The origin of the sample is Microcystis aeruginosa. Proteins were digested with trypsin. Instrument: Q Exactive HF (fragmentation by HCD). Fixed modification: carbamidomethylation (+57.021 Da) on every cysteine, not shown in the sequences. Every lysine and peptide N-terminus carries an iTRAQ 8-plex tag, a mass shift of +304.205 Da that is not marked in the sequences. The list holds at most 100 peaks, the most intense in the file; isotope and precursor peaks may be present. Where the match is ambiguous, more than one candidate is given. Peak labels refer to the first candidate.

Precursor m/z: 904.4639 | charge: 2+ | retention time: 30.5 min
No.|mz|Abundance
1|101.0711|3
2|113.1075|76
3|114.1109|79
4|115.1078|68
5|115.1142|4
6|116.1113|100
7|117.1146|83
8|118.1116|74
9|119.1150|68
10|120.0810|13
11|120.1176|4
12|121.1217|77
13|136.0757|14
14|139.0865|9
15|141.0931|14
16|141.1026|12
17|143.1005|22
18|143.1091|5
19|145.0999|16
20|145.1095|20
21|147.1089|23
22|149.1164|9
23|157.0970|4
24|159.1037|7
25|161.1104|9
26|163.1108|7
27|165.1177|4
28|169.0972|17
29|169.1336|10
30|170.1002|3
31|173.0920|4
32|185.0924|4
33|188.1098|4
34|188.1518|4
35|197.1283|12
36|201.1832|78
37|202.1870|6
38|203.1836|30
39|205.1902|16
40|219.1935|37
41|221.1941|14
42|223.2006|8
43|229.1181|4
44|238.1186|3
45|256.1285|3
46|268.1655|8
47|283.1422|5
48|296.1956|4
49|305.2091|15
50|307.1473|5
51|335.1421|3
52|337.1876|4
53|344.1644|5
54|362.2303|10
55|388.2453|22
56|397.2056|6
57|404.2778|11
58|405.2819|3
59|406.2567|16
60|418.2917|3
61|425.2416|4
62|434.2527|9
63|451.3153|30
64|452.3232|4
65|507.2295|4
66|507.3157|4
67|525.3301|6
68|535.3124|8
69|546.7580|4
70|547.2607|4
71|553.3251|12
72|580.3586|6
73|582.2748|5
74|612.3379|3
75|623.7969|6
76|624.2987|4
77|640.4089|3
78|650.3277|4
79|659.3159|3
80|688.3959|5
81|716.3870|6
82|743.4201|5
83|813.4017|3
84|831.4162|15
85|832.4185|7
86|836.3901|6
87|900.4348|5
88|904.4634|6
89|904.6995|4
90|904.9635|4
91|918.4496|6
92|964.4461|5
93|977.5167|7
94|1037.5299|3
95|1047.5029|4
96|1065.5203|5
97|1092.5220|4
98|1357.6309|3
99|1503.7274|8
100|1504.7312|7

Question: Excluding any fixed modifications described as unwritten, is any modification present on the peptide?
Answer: Yep: deamidation on N4.

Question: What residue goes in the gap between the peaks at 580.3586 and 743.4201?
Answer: gap=163.0615; residue=tyrosine (Y); residue mass=163.0633

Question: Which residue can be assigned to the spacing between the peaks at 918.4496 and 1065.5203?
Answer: A gap of 147.0707 fits phenylalanine (F), residue mass 147.0684.

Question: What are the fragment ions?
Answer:
* 451.32 = y1
* 580.36 = y2
* 743.42 = y3
* 977.52 = y5
* 406.26 = b1
* 553.33 = b2
* 716.39 = b3
* 831.42 = b4
* 918.45 = b5
* 1065.52 = b6
* 1357.63 = b8
* 535.31 = b2-18
* 813.40 = b4-18
* 900.43 = b5-18
* 1047.50 = b6-18
* 525.33 = a2
* 688.40 = a3
* 904.46 = precursor(2+)
* 136.08 = Y immonium
* 305.21 = whole tag
* 113.11 = tag reporter
* 114.11 = tag reporter
* 115.11 = tag reporter
* 115.11 = tag reporter
* 116.11 = tag reporter
* 117.11 = tag reporter
* 118.11 = tag reporter
* 119.12 = tag reporter
* 120.12 = tag reporter
* 121.12 = tag reporter
* 452.32 = y1 iso1
* 832.42 = b4 iso1
* 904.96 = precursor(2+) iso1

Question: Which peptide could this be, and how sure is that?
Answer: TFYN[+0.9840]SFYEK
Match confidence: 99%

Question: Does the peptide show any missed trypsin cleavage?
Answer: Missed cleavages: none.

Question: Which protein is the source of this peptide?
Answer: Phycobilisome rod-core linker polypeptide (cpcG, B0JVR3), residues 89 to 97.

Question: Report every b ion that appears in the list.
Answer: b1, b2, b3, b4, b5, b6 and b8.